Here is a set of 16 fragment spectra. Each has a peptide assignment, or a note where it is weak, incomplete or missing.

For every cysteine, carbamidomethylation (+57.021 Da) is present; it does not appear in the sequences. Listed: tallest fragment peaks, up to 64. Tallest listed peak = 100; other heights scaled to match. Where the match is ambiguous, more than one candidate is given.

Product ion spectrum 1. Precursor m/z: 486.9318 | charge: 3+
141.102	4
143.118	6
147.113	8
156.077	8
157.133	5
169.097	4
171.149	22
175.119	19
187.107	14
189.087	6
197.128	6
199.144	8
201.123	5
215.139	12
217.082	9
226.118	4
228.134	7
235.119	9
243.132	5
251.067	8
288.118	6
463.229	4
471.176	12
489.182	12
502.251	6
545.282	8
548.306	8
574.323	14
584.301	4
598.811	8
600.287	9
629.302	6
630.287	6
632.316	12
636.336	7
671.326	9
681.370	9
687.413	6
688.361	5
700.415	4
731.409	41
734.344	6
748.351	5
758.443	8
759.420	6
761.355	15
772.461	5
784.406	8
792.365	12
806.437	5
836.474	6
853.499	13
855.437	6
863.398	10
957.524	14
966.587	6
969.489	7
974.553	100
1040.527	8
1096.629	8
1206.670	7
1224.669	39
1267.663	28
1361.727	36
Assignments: y1 +R (175.12) | y7 (853.50) | y8 +L (966.59) | y10 +EE (1224.67) | y11 +H (1361.73) | y11^2 (681.37) | b2 +PH (235.12) | y7-NH3 (836.47)
First choice: PHEELPSLQRPR (good, 90%)
Mods: none; Taxon: Homo sapiens

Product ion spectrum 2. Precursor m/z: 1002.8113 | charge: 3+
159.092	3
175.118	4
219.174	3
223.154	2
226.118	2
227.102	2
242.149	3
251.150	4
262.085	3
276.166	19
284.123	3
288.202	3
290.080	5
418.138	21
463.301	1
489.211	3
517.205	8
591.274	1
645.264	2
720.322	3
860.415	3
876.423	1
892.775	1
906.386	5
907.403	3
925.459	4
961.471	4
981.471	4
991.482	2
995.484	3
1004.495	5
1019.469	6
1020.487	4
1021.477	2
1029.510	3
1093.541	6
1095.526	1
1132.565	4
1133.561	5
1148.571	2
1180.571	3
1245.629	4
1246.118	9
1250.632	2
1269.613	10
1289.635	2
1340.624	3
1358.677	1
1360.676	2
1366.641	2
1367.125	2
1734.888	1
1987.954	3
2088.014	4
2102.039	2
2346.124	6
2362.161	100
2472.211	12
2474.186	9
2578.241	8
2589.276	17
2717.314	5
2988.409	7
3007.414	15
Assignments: y1 +R (175.12) | y2 +T (276.17) | y5 +AED (591.27) | y6 +E (720.32) | y7 +W (906.39) | y8 +I (1019.47) | y9 +L (1132.57) | y10 +H (1269.61) | y19 (2362.16) | y20^2 +Q (1245.63) | y21 +V (2589.28) | y22 +Q (2717.31) | b2 +CE (290.08) | b3 +Q (418.14) | b4 +V (517.21) | b5 +Q (645.26) | b16 (1987.95) | y11-H2O (1366.64) | y17-H2O^2 (1095.53) | y20-H2O (2472.21) | b14-H2O^2 (860.42) | a2 (262.09) | a4 (489.21) | int. HL-CO (223.15) | int. QP (226.12) | int. HL (251.15) | W immonium (159.09)
First choice: CEQVQPGYFRPFLDHLIWEAEDTR (firm, 99%)
Mods: only the fixed ones; Taxon: Homo sapiens

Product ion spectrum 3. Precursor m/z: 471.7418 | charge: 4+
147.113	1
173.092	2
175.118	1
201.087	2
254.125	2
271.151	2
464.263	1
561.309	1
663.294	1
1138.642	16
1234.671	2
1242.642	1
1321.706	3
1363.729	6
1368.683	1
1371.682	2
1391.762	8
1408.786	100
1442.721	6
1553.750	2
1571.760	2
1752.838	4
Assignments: y1 +K (147.11) | y10 (1242.64) | y11 +E (1371.68) | y12 +A (1442.72) | y13 +E (1571.76) | y13-H2O (1553.75) | y15-H2O (1752.84)
First choice: LQAEAEEQKRPAEEQK (good, 90%)
Mods: none; Taxon: Homo sapiens

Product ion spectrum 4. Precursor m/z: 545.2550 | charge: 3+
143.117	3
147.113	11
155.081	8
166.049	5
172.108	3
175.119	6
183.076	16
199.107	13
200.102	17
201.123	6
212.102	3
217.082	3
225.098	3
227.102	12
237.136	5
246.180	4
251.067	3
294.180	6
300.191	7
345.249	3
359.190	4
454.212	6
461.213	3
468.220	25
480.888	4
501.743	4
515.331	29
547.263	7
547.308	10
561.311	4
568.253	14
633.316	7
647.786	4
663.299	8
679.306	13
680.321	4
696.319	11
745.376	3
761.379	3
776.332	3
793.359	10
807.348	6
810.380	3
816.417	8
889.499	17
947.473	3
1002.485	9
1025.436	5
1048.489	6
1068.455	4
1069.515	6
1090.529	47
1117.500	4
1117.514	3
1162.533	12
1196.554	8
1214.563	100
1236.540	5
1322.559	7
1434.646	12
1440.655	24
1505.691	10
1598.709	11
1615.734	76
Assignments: y1 +K (147.11) | y2 +F (294.18) | y3 +C (454.21) | y4 +N (568.25) | y5 +Q (696.32) | y11 (1434.65) | y12 +A (1505.69) | b2 +QA (200.10) | b7 (810.38) | y6-NH3 (807.35) | b2-NH3 (183.08) | b4-NH3 (468.22) | b6-NH3 (679.31) | b7-NH3 (793.36) | b8-NH3^2 (461.21) | b9-H2O (1048.49) | b10-H2O (1162.53) | b11-H2O (1322.56) | a2 (172.11)
First choice: QAERPNNQQNCFK (firm, 99%)
Mods: only the fixed ones; Taxon: Homo sapiens

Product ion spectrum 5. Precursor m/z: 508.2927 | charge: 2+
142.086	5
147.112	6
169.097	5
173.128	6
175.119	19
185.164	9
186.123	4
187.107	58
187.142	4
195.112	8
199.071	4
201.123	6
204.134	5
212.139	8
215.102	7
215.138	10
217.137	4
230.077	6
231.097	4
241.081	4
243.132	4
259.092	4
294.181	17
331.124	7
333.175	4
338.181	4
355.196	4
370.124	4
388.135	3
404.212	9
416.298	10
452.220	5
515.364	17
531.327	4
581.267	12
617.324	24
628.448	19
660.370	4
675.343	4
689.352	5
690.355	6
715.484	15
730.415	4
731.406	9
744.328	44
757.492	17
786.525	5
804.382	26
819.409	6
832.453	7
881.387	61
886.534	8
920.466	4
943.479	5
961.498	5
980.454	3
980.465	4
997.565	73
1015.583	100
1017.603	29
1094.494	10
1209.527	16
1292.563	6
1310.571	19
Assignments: y1 +R (175.12) | y3 +IK (416.30) | y4 +D (531.33) | y5 +E (660.37) | y7 +II (886.53) | b2 +EI (243.13) | a2 (215.14) | parent (1015.58)
First choice: EIIEDIKR (good, 90%)
Mods: none; Taxon: Homo sapiens

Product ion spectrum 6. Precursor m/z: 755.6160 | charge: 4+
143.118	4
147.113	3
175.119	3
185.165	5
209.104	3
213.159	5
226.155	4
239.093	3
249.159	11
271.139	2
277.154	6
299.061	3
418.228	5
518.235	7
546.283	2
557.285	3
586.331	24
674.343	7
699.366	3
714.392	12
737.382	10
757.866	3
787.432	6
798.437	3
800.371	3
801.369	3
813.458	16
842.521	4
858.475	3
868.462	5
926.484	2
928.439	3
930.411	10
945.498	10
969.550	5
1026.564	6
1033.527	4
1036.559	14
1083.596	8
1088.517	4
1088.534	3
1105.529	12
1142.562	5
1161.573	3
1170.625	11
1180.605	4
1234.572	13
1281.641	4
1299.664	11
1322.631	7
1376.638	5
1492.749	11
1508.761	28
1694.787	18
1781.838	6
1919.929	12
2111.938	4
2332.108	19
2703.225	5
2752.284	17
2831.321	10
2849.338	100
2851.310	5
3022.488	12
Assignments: y1 +K (147.11) | y11 (1088.53) | y16 (1694.79) | y18 +PK (1919.93) | y21 +PWE (2332.11) | y25 (2752.28) | y25^2 (1376.64) | y26 +P (2849.34) | y26-H2O (2831.32) | a2 (143.12) | int. PPAHD (518.24)
First choice: GLPPAHDPWEPKPDWAHTGSHSSEAGKK (good, 90%)
Mods: none; Taxon: Homo sapiens

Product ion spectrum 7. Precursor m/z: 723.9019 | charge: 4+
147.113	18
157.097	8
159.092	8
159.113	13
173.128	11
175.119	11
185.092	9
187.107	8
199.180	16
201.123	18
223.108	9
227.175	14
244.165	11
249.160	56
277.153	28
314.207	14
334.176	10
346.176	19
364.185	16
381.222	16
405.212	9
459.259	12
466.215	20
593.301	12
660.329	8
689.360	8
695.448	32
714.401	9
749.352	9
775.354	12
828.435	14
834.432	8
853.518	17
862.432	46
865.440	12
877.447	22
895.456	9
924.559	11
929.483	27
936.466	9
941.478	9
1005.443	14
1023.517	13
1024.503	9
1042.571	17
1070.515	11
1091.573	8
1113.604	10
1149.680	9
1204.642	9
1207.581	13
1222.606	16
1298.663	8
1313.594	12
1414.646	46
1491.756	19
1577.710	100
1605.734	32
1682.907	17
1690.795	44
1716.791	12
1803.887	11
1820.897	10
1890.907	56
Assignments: y1 +K (147.11) | y2 +P (244.17) | y7 (695.45) | y9 +SA (853.52) | y10 +A (924.56) | b4 (466.22) | b6 +PW (749.35) | b7 +I (862.43) | b15 (1682.91) | b23^2 (1204.64) | b8-H2O (941.48) | a7 (834.43) | W immonium (159.09)
First choice: RGDHPWIPKPVQISAASQASAPILGAPK (good, 90%)
Mods: none; Taxon: Homo sapiens

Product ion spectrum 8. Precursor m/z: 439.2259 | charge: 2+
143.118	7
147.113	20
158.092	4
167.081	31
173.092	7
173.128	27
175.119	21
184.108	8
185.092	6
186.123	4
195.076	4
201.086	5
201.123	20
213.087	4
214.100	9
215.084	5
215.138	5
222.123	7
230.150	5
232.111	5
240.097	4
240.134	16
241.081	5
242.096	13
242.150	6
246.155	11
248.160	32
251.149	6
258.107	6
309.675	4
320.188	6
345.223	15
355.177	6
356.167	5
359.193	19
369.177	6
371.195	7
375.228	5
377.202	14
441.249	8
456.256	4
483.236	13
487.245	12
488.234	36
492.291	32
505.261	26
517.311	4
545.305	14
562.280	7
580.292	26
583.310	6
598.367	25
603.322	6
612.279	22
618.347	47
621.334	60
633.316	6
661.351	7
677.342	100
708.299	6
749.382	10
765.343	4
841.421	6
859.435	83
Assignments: y1 +K (147.11) | y2 +T (248.16) | y3 +E (377.20) | y4 +Q (505.26) | y5 +I (618.35) | y5^2 (309.68) | y6 +M (749.38) | y2-H2O (230.15) | y3-H2O (359.19) | y4-NH3 (488.23) | b2-H2O (242.10) | b3-H2O (355.18) | b3-NH3 (356.17) | b4-H2O (483.24) | b5-H2O (612.28) | a2 (232.11) | int. IQE (371.20)
First choice: QMIQETK (firm, 99%)
Mods: none; Taxon: Homo sapiens

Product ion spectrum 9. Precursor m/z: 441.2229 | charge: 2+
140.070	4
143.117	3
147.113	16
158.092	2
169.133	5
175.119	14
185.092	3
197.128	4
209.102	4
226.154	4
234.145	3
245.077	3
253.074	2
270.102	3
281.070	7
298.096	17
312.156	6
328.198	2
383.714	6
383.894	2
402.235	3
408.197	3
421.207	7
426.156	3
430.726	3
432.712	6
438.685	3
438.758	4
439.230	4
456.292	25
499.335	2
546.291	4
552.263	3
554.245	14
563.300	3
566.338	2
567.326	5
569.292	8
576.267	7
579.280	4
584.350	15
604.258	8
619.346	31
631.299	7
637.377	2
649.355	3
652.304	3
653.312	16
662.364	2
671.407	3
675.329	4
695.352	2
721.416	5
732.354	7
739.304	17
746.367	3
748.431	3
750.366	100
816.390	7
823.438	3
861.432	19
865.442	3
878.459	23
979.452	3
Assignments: y1 +R (175.12) | y4 +PLA (456.29) | y5 +Q (584.35) | y6 +H (721.42) | b2 +CH (298.10) | b3 +Q (426.16) | y1-NH3 (158.09) | y5-NH3 (567.33) | a2 (270.10) | parent-NH3^2 (432.71)
First choice: CHQPLAR (firm, 98%)
Mods: only the fixed ones; Taxon: Homo sapiens

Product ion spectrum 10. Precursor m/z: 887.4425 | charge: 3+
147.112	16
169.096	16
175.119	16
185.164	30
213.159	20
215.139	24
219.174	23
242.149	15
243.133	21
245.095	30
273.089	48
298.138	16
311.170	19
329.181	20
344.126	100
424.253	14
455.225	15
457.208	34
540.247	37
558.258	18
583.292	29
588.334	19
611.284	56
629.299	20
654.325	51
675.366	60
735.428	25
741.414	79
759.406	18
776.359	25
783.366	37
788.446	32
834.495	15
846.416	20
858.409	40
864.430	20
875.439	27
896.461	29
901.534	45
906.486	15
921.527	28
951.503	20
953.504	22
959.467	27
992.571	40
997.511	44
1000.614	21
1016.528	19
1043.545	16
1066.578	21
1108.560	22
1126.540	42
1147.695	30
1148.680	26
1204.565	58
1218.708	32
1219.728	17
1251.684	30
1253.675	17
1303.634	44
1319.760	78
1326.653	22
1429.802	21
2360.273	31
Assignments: y1 +K (147.11) | y5 (583.29) | y6 +A (654.33) | y7 +E (783.37) | y8 +I (896.46) | y10 +ET (1126.54) | y12 +SI (1326.65) | b2 +EL (243.13) | b8 (864.43) | b7-NH3 (776.36) | b8-H2O (846.42) | a2 (215.14)
First choice: ELAFFANALEEVSIETIEAGFMTK (good, 90%)
Mods: none; Taxon: Homo sapiens

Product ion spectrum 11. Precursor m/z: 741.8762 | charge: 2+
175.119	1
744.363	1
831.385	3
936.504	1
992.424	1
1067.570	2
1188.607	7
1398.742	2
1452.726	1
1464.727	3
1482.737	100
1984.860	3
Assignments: y1 +R (175.12) | y9 (1067.57) | y8-NH3 (936.50) | parent (1482.74)
First choice: SAGAENPRPFSPPR (tentative, 60%)

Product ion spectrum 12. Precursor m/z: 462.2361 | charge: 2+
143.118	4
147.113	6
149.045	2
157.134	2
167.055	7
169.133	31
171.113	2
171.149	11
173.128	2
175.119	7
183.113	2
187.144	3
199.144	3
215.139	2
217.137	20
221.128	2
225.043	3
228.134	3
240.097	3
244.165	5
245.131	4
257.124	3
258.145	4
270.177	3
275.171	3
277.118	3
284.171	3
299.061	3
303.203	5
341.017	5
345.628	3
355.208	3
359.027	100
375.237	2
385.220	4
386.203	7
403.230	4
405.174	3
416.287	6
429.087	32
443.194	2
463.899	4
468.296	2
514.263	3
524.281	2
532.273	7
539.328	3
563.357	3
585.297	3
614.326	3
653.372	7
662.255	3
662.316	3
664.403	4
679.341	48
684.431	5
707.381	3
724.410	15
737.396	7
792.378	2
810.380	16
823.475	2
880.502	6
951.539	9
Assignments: y1 +K (147.11) | y2 +Q (275.17) | y3 +Q (403.23) | y4 +E (532.27) | y5 +F (679.34) | y6 +M (810.38) | b2 +LM (245.13) | y2-NH3 (258.15) | y3-H2O (385.22) | y3-NH3 (386.20) | y4-H2O (514.26) | y5-NH3 (662.32) | a2 (217.14) | int. FEQ (405.17)
First choice: LMFEQQK (firm, 99%)
Mods: none; Taxon: Homo sapiens

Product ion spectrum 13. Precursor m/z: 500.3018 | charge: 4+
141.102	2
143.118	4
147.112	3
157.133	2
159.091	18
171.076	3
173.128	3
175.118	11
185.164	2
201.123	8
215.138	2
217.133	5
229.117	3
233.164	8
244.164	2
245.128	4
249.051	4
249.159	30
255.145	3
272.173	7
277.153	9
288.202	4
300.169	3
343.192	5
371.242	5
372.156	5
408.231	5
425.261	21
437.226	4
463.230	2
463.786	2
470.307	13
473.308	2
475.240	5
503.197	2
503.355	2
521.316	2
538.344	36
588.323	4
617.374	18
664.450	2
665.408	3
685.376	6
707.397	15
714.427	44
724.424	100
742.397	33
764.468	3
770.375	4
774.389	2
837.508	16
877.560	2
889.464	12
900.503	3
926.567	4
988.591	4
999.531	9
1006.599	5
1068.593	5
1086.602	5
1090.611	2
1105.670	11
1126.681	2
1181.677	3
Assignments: y1 +K (147.11) | y4 +VVQ (473.31) | b8 (900.50) | b10 +VS (1086.60) | b10-H2O (1068.59) | b11-H2O (1181.68) | a2 (141.10) | int. LPDH (463.23)
First choice: APIRLPDHVSIQVVVVQK (good, 90%)
Mods: none; Taxon: Homo sapiens

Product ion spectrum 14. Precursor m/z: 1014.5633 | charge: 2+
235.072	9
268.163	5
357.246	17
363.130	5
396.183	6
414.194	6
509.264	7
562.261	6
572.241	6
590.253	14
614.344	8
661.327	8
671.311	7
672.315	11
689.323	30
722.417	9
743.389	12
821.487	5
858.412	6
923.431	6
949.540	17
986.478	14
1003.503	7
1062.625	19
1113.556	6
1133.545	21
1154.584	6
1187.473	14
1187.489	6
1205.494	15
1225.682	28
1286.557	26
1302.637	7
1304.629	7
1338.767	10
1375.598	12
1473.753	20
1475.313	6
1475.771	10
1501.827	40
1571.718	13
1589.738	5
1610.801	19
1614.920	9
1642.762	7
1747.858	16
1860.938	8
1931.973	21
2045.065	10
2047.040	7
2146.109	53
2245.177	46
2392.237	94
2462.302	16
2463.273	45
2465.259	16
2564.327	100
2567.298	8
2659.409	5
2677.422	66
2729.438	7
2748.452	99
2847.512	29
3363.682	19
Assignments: y6 (722.42) | y7 +V (821.49) | y8 +Q (949.54) | y9 +L (1062.63) | y10 +Y (1225.68) | y11 +L (1338.77) | y12 +Y (1501.83) | y13 +I (1614.92) | b4 (414.19) | b4-H2O (396.18) | b5-H2O (509.26)
First choice: EVGQIYLYLQVSSLLFR (good, 90%)
Mods: none; Taxon: Homo sapiens

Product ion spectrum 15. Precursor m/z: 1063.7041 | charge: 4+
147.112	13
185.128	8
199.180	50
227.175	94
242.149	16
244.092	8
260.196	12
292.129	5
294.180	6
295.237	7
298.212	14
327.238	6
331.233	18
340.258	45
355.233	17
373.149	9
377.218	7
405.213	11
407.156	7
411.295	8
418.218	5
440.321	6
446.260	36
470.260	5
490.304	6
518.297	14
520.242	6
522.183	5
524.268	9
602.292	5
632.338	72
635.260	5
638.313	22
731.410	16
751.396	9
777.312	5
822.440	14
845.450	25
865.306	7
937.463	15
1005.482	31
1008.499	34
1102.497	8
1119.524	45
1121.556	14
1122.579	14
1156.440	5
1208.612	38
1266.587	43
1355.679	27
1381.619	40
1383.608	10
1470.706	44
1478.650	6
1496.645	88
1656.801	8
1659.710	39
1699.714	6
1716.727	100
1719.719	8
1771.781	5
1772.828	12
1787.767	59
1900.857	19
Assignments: y3 +GWR (418.22) | y6 +DED (777.31) | y10 (1266.59)
First choice: GCTPCFCFGHSSVCTNAVGYSVYSISSTFQIDEDGWR (tentative, 60%)

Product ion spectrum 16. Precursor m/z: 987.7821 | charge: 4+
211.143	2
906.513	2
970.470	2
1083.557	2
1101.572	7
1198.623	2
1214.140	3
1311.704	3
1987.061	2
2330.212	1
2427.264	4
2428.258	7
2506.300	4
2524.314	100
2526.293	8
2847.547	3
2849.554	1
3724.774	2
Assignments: y7 (906.51) | y17 (1987.06) | y20 +QSQ (2330.21) | y21 +P (2427.26) | y21^2 (1214.14) | y22 +P (2524.31) | y25 +PLI (2847.55) | b10 (1101.57) | b11 +P (1198.62) | b12 +L (1311.70) | y22-H2O (2506.30) | b9-H2O (970.47) | b10-H2O (1083.56) | int. PL (211.14) | y21 iso1 (2428.26)
First choice: WGSVSNPLFLPLIPPQSQGFTAIVLTYDRVESLFR (tentative, 60%)

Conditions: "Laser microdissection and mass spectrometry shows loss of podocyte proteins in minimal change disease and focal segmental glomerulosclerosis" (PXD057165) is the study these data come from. The analysed material came from Homo sapiens. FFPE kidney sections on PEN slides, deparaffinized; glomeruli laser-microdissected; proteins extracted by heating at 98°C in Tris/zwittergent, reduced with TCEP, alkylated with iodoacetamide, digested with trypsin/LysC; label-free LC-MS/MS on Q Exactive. Sample details: material: kidney glomeruli (laser-microdissected, FFPE biopsy); clinical group: membranous nephropathy. Proteins were proteolysed with trypsin. Measurements were performed with Q Exactive as the instrument.